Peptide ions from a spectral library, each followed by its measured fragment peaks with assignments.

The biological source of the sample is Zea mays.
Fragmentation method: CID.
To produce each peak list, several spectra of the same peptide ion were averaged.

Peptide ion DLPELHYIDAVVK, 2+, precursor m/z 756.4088
{227.101, 3} = int. PE
{244.167, 6}
{416.276, 5} = y4
{417.283, 6}
{432.234, 4}
{445.243, 6}
{449.242, 8}
{455.211, 16} = b4
{472.757, 4} = y8 2+
{477.248, 5} = int. PELH
{477.272, 4}
{490.777, 3}
{512.279, 4}
{519.762, 5}
{529.228, 3} = int. HYID
{531.308, 9} = y5
{540.297, 3} = a5
{541.301, 5}
{546.280, 3}
{547.243, 3}
{547.313, 6}
{548.764, 5} = b9 2+
{568.294, 4} = b5
{570.296, 4}
{584.787, 5}
{592.265, 6}
{593.829, 6} = y10 2+
{593.864, 6}
{600.259, 3}
{604.864, 3}
{617.325, 6}
{619.820, 3}
{638.294, 3}
{640.297, 4} = int. PELHY
{642.306, 2}
{642.343, 100} = y11 2+
{642.494, 3}
{642.886, 4}
{644.388, 10} = y6
{646.584, 4}
{652.889, 4}
{656.296, 4}
{677.346, 9} = a6
{688.353, 4}
{688.970, 4}
{691.328, 3}
{698.882, 16} = y12 2+
{699.325, 6}
{704.377, 3}
{705.353, 9} = b6
{713.354, 3}
{715.352, 4}
{725.881, 4}
{735.395, 3}
{736.366, 4}
{747.902, 3} = parent-NH3 2+
{748.385, 5}
{749.403, 9}
{754.388, 4}
{759.166, 3}
{781.453, 3}
{807.451, 20} = y7
{812.414, 4}
{847.505, 4}
{850.404, 10} = b7-H2O
{864.454, 4}
{868.410, 10} = b7
{902.437, 5}
{902.464, 9}
{902.480, 6}
{939.439, 7}
{944.507, 25} = y8
{947.505, 5}
{981.500, 13} = b8
{982.472, 2}
{993.592, 5}
{1012.517, 3}
{1028.478, 3}
{1038.536, 5}
{1042.485, 5}
{1057.593, 10} = y9
{1058.622, 3}
{1059.599, 3}
{1062.590, 3}
{1072.564, 2}
{1097.498, 3}
{1098.538, 3}
{1138.599, 6}
{1139.549, 4} = a10
{1158.538, 8}
{1159.560, 4}
{1167.548, 9} = b10
{1186.634, 10} = y10
{1254.615, 3}
{1266.623, 4} = b11
{1271.635, 12}
{1283.679, 4} = y11
{1284.692, 20}
{1366.702, 3}
{1367.700, 3}
Conf.: 0.99

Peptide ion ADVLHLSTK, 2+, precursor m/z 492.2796
{223.151, 8}
{248.155, 8} = y2
{258.141, 4} = a3
{286.134, 13} = b3
{293.165, 8} = y5 2+
{335.186, 22} = y3
{338.175, 7} = int. HLS
{349.706, 10} = y6 2+
{350.211, 16} = int. VLH
{364.229, 11} = int. LHL
{399.241, 12} = y7 2+
{421.211, 5}
{439.223, 7} = int. HLST
{443.195, 21}
{448.268, 41} = y4
{451.260, 5} = int. LHLS
{456.753, 15} = y8 2+
{457.236, 10}
{463.296, 7} = int. VLHL
{465.238, 10} = int. DVLH
{483.266, 6} = parent-H2O 2+
{508.279, 17} = a5
{532.314, 5}
{534.298, 6}
{536.275, 24} = b5
{549.308, 6}
{550.323, 9}
{567.316, 12} = y5-H2O
{578.319, 8}
{585.327, 100} = y5
{615.353, 5}
{649.354, 17} = b6
{662.388, 4}
{665.353, 7}
{680.398, 9} = y6-H2O
{698.408, 98} = y6
{708.396, 6} = a7
{718.377, 8} = b7-H2O
{725.377, 13}
{736.389, 14} = b7
{779.469, 5} = y7-H2O
{797.477, 41} = y7
{801.412, 4}
{819.424, 10} = b8-H2O
{886.394, 12}
{894.490, 4} = y8-H2O
{912.502, 30} = y8
{922.488, 5}
Conf.: 0.99

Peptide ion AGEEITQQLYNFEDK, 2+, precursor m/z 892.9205
{387.144, 63} = b4
{391.173, 23} = y3
{472.230, 52} = a5
{500.227, 83} = b5
{538.241, 42} = y4
{583.266, 25} = b6-H2O
{601.272, 42} = b6
{652.283, 80} = y5
{711.321, 31} = b7-H2O
{729.333, 44} = b7
{815.344, 100} = y6
{857.387, 50} = b8
{883.906, 27} = parent-H2O 2+
{884.396, 56} = parent-NH3 2+
{928.429, 62} = y7
{970.467, 56} = b9
{1056.485, 59} = y8
{1133.543, 16} = b10
{1184.543, 48} = y9
{1285.586, 56} = y10
Conf.: 0.99

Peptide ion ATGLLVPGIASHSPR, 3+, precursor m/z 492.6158
{100.077, 3}
{145.098, 5} = a2
{155.081, 3} = b2-H2O
{173.093, 9} = b2
{212.103, 10} = b3-H2O
{230.112, 5} = b3
{268.164, 2} = int. PGI
{272.170, 3} = y2
{284.200, 23} = int. GLL
{315.206, 13} = a4
{343.197, 3} = b4
{355.271, 2}
{359.202, 3} = y3
{383.267, 5} = int. GLLV
{456.279, 2} = b5
{461.255, 68} = y9 2+
{486.614, 3} = parent-H2O 3+
{496.263, 5} = y4
{510.788, 24} = y10 2+
{567.331, 11} = y11 2+
{583.299, 14} = y5
{652.385, 12} = b7
{654.334, 25} = y6
{767.412, 2} = y7
{824.441, 16} = y8
{825.432, 3} = y8 13C
{921.499, 100} = y9
Conf.: 0.99

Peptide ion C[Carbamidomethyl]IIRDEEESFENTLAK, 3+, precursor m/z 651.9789
{246.122, 30} = a2
{458.707, 25} = b7 2+
{523.227, 31} = b8 2+
{546.315, 40} = y5
{557.735, 19} = b9-H2O 2+
{566.742, 18} = b9 2+
{643.296, 23}
{645.967, 29} = parent-H2O 3+
{657.350, 17} = y6-H2O
{658.331, 19} = b5
{675.356, 100} = y6
{772.337, 18}
{782.435, 28}
{782.937, 30}
{784.354, 17} = y13 2+
{787.366, 41} = b6
{822.424, 77} = y7
{831.889, 22} = y14-H2O 2+
{840.894, 71} = y14 2+
{846.958, 24}
{909.456, 73} = y8
{916.404, 59} = b7
{1038.498, 23} = y9
{1045.450, 36} = b8
{1114.468, 16} = b9-H2O
{1132.481, 23} = b9
Conf.: 0.99

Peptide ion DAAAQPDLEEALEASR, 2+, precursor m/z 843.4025
{187.068, 6} = b2
{258.103, 25} = b3
{329.140, 44} = b4
{330.138, 7} = b4 13C
{346.168, 16}
{363.198, 5}
{386.163, 9}
{429.199, 6} = a5
{457.197, 29} = b5
{462.224, 12} = y4
{566.238, 5}
{575.304, 7} = y5
{584.244, 9} = int. PDLEE
{615.295, 22} = y11 2+
{646.341, 8} = y6
{663.826, 8}
{670.316, 10} = y12-H2O 2+
{670.814, 14} = y12-NH3 2+
{679.325, 12} = y12 2+
{711.870, 22}
{712.856, 17}
{714.839, 6} = y13 2+
{731.411, 6}
{741.843, 8} = y14-NH3 2+
{750.364, 6} = y14 2+
{760.400, 36}
{775.380, 13} = y7
{776.394, 4} = y7 13C
{782.354, 7} = b8
{803.361, 11}
{808.921, 7}
{809.432, 14}
{904.421, 13} = y8
{957.350, 3}
{1017.520, 8} = y9
{1132.534, 4} = y10
{1157.612, 6}
{1229.585, 100} = y11
{1357.626, 6} = y12
Conf.: 0.99